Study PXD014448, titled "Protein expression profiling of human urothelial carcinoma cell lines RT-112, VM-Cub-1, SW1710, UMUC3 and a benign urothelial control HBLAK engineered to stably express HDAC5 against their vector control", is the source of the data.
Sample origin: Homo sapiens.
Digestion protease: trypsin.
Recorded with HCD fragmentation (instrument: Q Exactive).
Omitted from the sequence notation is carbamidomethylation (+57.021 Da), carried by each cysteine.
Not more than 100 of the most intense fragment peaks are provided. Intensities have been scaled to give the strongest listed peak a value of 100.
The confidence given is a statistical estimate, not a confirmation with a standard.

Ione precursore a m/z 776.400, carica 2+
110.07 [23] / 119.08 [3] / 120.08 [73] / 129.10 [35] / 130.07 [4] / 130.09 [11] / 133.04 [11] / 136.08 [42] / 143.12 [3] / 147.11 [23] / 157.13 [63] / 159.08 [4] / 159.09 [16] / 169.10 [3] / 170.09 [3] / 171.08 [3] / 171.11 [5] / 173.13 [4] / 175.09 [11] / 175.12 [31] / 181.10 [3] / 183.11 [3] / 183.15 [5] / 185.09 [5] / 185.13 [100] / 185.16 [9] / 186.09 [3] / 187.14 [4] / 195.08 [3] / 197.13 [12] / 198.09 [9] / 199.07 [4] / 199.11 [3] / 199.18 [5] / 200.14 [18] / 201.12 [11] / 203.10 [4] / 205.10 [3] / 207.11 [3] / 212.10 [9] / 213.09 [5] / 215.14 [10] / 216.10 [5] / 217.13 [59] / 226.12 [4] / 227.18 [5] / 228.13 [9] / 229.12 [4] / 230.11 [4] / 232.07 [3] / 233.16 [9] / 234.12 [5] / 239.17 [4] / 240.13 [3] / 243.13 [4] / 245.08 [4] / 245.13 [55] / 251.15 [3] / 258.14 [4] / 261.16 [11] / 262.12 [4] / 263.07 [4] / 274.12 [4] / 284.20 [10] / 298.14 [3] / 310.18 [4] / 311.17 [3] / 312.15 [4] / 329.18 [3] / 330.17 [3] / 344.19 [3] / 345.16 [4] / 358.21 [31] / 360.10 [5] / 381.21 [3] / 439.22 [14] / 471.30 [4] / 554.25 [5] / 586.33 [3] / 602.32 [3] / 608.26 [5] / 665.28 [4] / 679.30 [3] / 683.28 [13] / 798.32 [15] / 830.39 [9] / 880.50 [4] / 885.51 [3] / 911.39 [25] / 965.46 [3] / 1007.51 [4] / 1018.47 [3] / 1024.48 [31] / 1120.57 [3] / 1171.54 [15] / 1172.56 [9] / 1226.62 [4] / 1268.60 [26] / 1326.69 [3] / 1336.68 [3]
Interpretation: ALVPFLLDEDYEK
P(correct): 99%
Mods: none; Molecular formula: C73H110N14O23; Intensity explained: 66%; Bonds covered: 10 of 12; Observed mass: 1550.785 Da; Order not shown by the fragments: A1-L2, Y11-E12
Labelled peaks: {"120.08": "imm(F)", "129.10": "y1-H2O", "130.09": "y1-NH3", "136.08": "imm(Y)", "147.11": "y1", "157.13": "a2", "185.13": "b2", "197.13": "int. VP", "199.18": "int. LL-CO", "201.12": "int. LD-CO", "217.13": "int. PF-CO", "227.18": "int. LL", "229.12": "int. LD", "233.16": "int. FL-CO", "245.08": "int. DE", "245.13": "int. PF", "258.14": "y2-H2O", "261.16": "int. FL", "284.20": "b3", "344.19": "int. VPF", "358.21": "int. PFL", "360.10": "int. DED", "439.22": "y3", "471.30": "int. PFLL", "554.25": "y4", "665.28": "y5-H2O", "683.28": "y5", "798.32": "y6", "911.39": "y7", "1024.48": "y8", "1171.54": "y9", "1268.60": "y10"}